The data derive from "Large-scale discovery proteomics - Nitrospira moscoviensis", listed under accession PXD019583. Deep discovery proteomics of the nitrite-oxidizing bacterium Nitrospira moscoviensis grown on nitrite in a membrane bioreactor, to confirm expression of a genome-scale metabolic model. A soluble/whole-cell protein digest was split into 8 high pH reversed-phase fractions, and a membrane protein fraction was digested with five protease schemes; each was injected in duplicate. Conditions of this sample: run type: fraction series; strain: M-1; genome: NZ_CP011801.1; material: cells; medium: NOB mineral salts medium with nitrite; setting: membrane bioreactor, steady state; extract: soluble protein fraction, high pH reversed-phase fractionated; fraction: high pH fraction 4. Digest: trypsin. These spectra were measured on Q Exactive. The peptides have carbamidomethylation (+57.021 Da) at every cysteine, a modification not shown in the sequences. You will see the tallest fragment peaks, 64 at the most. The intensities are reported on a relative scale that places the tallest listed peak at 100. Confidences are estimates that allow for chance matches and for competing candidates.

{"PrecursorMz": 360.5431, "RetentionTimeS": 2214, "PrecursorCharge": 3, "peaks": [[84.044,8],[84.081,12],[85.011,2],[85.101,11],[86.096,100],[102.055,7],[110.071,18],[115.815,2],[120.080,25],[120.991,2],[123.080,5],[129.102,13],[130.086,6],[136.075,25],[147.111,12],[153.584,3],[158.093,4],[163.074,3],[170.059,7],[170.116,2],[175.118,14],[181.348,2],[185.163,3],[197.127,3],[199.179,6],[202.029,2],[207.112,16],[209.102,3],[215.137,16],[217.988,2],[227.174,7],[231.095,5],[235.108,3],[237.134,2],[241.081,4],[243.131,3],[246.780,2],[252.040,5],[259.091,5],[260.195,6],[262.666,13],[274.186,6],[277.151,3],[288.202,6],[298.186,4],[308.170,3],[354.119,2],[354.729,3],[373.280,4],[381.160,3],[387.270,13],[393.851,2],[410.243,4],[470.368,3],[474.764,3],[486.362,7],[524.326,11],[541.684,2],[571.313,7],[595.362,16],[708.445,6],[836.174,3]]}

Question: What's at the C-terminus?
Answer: That is arginine (R).

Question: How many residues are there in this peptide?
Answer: 9 residues.

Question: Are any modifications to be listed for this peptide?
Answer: Modifications to report: none.

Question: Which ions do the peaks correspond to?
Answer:
175.12 → y1
288.20 → y2
387.27 → y3
524.33 → y4
262.67 → y4++
595.36 → y5
298.19 → y5++
708.45 → y6
354.73 → y6++
243.13 → b2
158.09 → y1-NH3
410.24 → y7-H2O++
474.76 → y8-H2O++
215.14 → a2
209.10 → internal AH
231.10 → internal EE-CO
237.13 → internal HV
241.08 → internal EE-H2O
259.09 → internal EE
308.17 → internal AHV
84.04 → immonium E-H2O
86.10 → immonium L/I
102.06 → immonium E
110.07 → immonium H

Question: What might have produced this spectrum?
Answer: LEEIAHVLR [secure]

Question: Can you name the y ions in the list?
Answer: y1, y2, y3, y4, y5 and y6.

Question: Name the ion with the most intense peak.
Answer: m/z 86.096 corresponds to immonium L/I, i.e. the immonium ion of leucine or isoleucine.